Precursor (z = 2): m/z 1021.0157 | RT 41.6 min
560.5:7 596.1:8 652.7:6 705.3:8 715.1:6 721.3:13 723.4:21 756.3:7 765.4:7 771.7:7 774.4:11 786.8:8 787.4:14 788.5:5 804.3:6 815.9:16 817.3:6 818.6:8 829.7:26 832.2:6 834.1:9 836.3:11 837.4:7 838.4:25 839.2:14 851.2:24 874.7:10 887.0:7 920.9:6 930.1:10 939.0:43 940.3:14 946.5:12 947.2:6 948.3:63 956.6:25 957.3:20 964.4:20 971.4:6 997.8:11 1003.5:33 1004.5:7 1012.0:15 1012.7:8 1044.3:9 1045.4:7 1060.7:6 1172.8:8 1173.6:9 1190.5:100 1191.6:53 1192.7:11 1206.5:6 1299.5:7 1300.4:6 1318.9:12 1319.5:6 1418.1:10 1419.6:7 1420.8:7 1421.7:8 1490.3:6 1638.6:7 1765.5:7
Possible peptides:
1) YSDEENLPEKLTAFKEK (prob. 99%)
Modified residues: none | Calculated mass: 2040.0052 Da | Error: +5.7 ppm | Intensity explained: 48% | Protein match: Allograft inflammatory factor 1-like (AIF1L, Q9BQI0) | Position in protein: 39-55 | Precursor neutral mass: 2040.017 Da
Peak assignments:
560.5 7 ?
596.1 8 a5
652.7 6 ?
705.3 8 y6-H2O
715.1 6 ?
721.3 13 b6-NH3
723.4 21 y6
756.3 7 ?
765.4 7 ?
771.7 7 ?
774.4 11 ?
786.8 8 ?
787.4 14 ?
788.5 5 ?
804.3 6 ?
815.9 16 ?
817.3 6 ?
818.6 8 ?
829.7 26 ?
832.2 6 ?
834.1 9 b7-NH3
836.3 11 y7
837.4 7 y7 13C
838.4 25 y14²⁺
839.2 14 ?
851.2 24 b7
874.7 10 ?
887.0 7 ?
920.9 6 ?
930.1 10 b8-H2O
939.0 43 ?
940.3 14 ?
946.5 12 y8-H2O
947.2 6 ?
948.3 63 b8
956.6 25 ?
957.3 20 ?
964.4 20 y8
971.4 6 ?
997.8 11 ?
1003.5 33 ?
1004.5 7 ?
1012.0 15 prec-H2O²⁺
1012.7 8 ?
1044.3 9 ?
1045.4 7 ?
1060.7 6 ?
1172.8 8 ?
1173.6 9 y10-NH3
1190.5 100 y10
1191.6 53 y10 13C
1192.7 11 ?
1206.5 6 ?
1299.5 7 ?
1300.4 6 ?
1318.9 12 ?
1319.5 6 ?
1418.1 10 ?
1419.6 7 b12
1420.8 7 b12 13C
1421.7 8 ?
1490.3 6 ?
1638.6 7 ?
1765.5 7 b15

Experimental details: Sampled organism(s): Homo sapiens. The sample: material: cultured cells; health: colorectal cancer; mixed cell lines: SW480 (non-metastatic) and SW620 (metastatic). The digest was prepared with trypsin. Mass spectrometer used: LTQ Orbitrap Velos. Fragment masses are of low resolution, good to about 0.5 m/z.